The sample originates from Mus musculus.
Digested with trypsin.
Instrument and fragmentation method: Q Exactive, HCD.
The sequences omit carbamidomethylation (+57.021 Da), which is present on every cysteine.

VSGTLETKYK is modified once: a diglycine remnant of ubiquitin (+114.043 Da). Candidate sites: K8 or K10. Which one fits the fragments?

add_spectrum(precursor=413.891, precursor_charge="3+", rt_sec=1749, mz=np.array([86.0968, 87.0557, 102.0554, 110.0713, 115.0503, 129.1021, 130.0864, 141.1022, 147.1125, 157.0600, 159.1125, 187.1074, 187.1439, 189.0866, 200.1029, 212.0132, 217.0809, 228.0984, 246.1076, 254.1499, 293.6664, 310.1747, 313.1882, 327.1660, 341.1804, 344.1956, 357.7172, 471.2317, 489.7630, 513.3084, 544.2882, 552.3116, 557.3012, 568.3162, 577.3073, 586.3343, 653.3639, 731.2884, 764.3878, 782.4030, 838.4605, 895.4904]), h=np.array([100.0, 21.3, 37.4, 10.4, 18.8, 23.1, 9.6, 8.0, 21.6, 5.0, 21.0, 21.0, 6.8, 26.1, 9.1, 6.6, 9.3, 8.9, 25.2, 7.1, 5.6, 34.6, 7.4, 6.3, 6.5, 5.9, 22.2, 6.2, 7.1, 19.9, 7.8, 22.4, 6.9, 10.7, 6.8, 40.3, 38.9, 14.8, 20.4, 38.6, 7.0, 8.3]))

Answer: K8 (VSGTLETK(gg)YK). A modification at K8 accounts for y1 at 147.1125 and y2 at 310.1747, whereas one at K10 does not.

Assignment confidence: 0.99
Matched peaks: 86.10 = imm. L/I, 102.06 = imm. E, 129.10 = y1-18, 130.09 = y1-17, 147.11 = y1, 159.11 = a2, 187.11 = b2, 228.10 = int. SGT-18, 246.11 = int. SGT, 310.17 = y2, 327.17 = b4-18, 489.76 = y7-18^2, 552.31 = y3, 653.36 = y4, 764.39 = y5-18, 782.40 = y5, 895.49 = y6